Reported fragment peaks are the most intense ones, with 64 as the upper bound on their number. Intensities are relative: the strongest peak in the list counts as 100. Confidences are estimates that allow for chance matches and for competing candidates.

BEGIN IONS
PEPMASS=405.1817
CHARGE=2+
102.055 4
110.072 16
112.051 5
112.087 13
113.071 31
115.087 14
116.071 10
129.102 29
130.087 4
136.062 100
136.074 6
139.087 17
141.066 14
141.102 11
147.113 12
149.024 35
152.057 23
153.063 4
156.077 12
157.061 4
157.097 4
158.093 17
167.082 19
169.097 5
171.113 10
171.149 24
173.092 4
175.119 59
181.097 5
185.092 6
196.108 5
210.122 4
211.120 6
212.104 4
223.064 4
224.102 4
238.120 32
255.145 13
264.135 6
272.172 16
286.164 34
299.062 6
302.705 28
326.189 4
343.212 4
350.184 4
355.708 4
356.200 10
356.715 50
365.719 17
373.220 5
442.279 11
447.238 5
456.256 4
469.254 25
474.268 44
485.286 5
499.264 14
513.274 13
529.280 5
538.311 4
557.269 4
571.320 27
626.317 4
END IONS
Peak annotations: 112.087: R-17 immonium, 141.066: b2-98, 158.093: y1-17, 175.119: y1, 238.120: b3-98, 255.145: y2-17, 272.172: y2, 286.164: y5^2, 373.220: y3, 456.256: y4-18, 474.268: y4, 571.320: y5
Ranking:
#1 S[+79.9663]APTTPR - 0.99
Chemical formula: C30H53N10O14P | Theoretical neutral mass: 808.3480 Da | Precursor mass error: +1.0 ppm | Backbone bonds with an ion: 5 of 6 | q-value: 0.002 | Protein match: Uncharacterized protein (NCU01487, Q7RXU5) | Residues: 63-69 | Precursor neutral mass: 808.349 Da

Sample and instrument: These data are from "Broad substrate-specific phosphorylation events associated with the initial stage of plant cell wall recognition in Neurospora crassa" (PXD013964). The specimen is from Neurospora crassa. Sample conditions: strain: FGSC 2489; genotype: wild type; medium: Vogel's salts, pre-grown on 2% sucrose; treatment: cellobiose; dose: 0.5%; time: 2 minute; extract: IMAC phosphopeptide enrichment. The protein sample was treated with trypsin for digestion. Acquisition instrument: Q Exactive.